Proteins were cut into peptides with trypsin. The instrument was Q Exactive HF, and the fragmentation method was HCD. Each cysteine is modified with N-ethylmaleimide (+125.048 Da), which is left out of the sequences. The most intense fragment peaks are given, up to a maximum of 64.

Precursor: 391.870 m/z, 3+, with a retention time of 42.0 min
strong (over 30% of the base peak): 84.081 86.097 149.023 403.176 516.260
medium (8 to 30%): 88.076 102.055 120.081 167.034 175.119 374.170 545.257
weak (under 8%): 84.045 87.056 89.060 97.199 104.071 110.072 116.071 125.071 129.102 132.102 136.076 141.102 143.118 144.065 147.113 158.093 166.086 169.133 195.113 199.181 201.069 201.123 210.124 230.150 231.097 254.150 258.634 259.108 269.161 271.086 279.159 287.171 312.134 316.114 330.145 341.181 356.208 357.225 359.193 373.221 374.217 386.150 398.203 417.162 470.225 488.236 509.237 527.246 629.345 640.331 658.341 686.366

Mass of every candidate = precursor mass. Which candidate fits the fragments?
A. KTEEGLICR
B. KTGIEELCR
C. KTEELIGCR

KTEEGLICR, choice A. Matched b and y fragment ions: 11 for A, 7 for B and 6 for C.

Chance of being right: 99%
Ions assigned: 175.119 -> y1+; 403.176 -> y2+; 516.260 -> y3+; 258.634 -> y3++; 629.345 -> y4+; 686.366 -> y5+; 230.150 -> b2+; 359.193 -> b3+; 488.236 -> b4+; 545.257 -> b5+; 658.341 -> b6+; 158.093 -> y1-NH3+; 386.150 -> y2-NH3+; 341.181 -> b3-H2O+; 470.225 -> b4-H2O+; 527.246 -> b5-H2O+; 640.331 -> b6-H2O+; 231.097 -> int TE; 316.114 -> int EEG; 417.162 -> int TEEG; 84.045 -> immonium E-H2O; 84.081 -> immonium K-NH3; 86.097 -> immonium L/I; 102.055 -> immonium E